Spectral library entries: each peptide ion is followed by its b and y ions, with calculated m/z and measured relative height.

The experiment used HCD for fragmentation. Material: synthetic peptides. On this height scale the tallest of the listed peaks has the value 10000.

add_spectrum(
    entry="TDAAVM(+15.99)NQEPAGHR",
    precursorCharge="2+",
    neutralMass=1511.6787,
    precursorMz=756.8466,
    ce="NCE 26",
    mass=[175.119, 288.119, 312.178, 359.156, 369.199, 458.225, 537.289, 577.772, 613.291, 648.809, 666.332, 794.390, 908.433, 976.404, 1055.469, 1154.537, 1338.574],
    ab=[2222, 3333, 1111, 4443, 1111, 2222, 10000, 3889, 3333, 8335, 4443, 1111, 5000, 2222, 7222, 3333, 555],
    assignment=["y1", "b3", "y2", "b4", "y3", "b5", "y5", "y10 2+", "y11 2+", "y12 2+", "y6", "y7", "y8", "b9", "y9", "y10", "b13"]
)

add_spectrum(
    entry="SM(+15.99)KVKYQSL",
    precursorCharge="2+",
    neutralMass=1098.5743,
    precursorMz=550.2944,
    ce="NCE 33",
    mass=[132.102, 219.134, 235.075, 295.670, 347.193, 363.170, 377.202, 433.261, 441.231, 462.238, 484.747, 506.778, 510.256, 590.333, 638.351, 737.419, 753.396, 865.514, 881.455, 968.487],
    ab=[2688, 6021, 4839, 107, 753, 1290, 430, 1720, 1290, 3765, 1183, 1505, 1183, 968, 4624, 5269, 968, 10000, 1936, 430],
    assignment=["y1", "y2", "b2", "b5 2+", "y3", "b3", "b6 2+", "y7 2+", "b7 2+", "b4", "b8 2+", "y8 2+", "y4", "b5", "y5", "y6", "b6", "y7", "b7", "b8"]
)

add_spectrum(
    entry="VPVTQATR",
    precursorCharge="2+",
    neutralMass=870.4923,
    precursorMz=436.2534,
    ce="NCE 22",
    mass=[197.128, 296.197, 347.204, 386.719, 475.262, 576.310, 675.378, 772.431],
    ab=[1160, 290, 145, 10000, 290, 1740, 1740, 870],
    assignment=["b2", "b3", "y3", "y7 2+", "y4", "y5", "y6", "y7"]
)

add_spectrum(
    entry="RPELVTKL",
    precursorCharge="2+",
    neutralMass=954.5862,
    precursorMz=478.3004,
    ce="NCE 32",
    mass=[132.102, 254.161, 260.197, 348.706, 361.245, 383.204, 400.250, 412.753, 496.288, 595.356, 696.404, 799.492, 824.499],
    ab=[900, 700, 2700, 500, 800, 1400, 100, 400, 3899, 9102, 10000, 200, 1801],
    assignment=["y1", "b2", "y2", "b6 2+", "y3", "b3", "y7 2+", "b7 2+", "b4", "b5", "b6", "y7", "b7"]
)

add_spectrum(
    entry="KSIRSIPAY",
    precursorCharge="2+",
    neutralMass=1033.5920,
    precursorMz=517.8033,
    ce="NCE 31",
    mass=[182.081, 216.134, 253.118, 329.218, 343.221, 350.171, 391.748, 427.266, 463.255, 485.319, 572.352, 685.436, 706.388, 819.472, 853.525, 906.504],
    ab=[7402, 200, 1100, 1100, 2000, 9502, 4700, 6299, 200, 400, 1000, 10000, 400, 1200, 4700, 4800],
    assignment=["y1", "b2", "y2", "b3", "b6 2+", "y3", "b7 2+", "b8 2+", "y4", "b4", "b5", "b6", "y6", "y7", "b8", "y8"]
)